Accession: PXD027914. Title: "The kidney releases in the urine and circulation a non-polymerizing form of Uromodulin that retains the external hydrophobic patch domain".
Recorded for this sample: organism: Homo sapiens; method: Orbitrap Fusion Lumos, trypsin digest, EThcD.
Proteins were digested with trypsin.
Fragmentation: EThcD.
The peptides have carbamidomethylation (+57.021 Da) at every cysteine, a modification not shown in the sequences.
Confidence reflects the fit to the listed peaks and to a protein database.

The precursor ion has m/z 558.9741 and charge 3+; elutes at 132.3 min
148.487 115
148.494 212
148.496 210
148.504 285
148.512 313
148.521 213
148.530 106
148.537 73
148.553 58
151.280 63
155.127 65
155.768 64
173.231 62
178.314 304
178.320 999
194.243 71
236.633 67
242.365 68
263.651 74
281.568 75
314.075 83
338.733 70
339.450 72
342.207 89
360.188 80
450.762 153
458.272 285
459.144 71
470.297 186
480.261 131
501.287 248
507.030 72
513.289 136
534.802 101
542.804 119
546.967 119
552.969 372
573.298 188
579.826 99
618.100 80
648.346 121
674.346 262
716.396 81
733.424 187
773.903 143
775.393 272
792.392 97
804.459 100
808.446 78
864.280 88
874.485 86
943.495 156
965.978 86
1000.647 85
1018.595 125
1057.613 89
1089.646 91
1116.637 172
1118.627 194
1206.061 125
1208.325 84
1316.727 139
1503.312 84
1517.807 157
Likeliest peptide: IDNLIFAITTDPSVR [secure, 99%]
PTMs: none
Formula: C75H123N19O24
Calculated monoisotopic mass: 1673.8988 Da
Precursor mass error: +1.0 ppm
Matched intensity: 29%
Cleavages seen: 8 of 14
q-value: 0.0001
Measured neutral mass: 1673.900 Da
Residues whose order the peaks leave open: I1-N3, L4-F6, P12-V14
Peak labels:
148.487 115 none
148.494 212 none
148.496 210 none
148.504 285 none
148.512 313 none
148.521 213 none
148.530 106 none
148.537 73 none
148.553 58 none
151.280 63 none
155.127 65 none
155.768 64 none
173.231 62 none
178.314 304 none
178.320 999 none
194.243 71 none
236.633 67 none
242.365 68 none
263.651 74 none
281.568 75 none
314.075 83 none
338.733 70 none
339.450 72 none
342.207 89 none
360.188 80 c3
450.762 153 none
458.272 285 y4
459.144 71 none
470.297 186 none
480.261 131 y9^2+
501.287 248 none
507.030 72 none
513.289 136 none
534.802 101 none
542.804 119 none
546.967 119 none
552.969 372 p-18^3+
573.298 188 y5
579.826 99 none
618.100 80 none
648.346 121 none
674.346 262 y6
716.396 81 b6
733.424 187 c6
773.903 143 none
775.393 272 y7
792.392 97 none
804.459 100 c7
808.446 78 none
864.280 88 none
874.485 86 none
943.495 156 z9
965.978 86 none
1000.647 85 none
1018.595 125 c9
1057.613 89 none
1089.646 91 none
1116.637 172 none
1118.627 194 c10-1
1206.061 125 none
1208.325 84 none
1316.727 139 z12
1503.312 84 none
1517.807 157 c14